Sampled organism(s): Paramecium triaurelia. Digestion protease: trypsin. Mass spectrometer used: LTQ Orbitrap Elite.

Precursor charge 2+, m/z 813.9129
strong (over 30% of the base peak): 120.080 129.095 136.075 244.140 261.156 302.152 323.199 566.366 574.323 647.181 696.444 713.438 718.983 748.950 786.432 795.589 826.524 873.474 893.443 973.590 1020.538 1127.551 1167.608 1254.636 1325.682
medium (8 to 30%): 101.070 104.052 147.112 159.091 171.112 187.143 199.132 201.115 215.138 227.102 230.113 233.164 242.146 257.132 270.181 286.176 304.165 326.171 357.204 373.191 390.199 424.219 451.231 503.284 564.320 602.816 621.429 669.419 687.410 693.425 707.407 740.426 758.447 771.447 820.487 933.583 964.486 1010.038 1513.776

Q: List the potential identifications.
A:
#1 IGMASFFDALALENK, probability 99%

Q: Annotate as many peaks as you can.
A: 147.11 is y1 | 261.16 is y2 | 390.20 is y3 | 503.28 is y4 | 574.32 is y5 | 687.41 is y6 | 758.45 is y7 | 873.47 is y8 | 1020.54 is y9 | 1167.61 is y10 | 1254.64 is y11 | 1325.68 is y12 | 171.11 is b2 | 302.15 is b3 | 373.19 is b4 | 740.43 is y7-H2O | 104.05 is imm. M | 120.08 is imm. F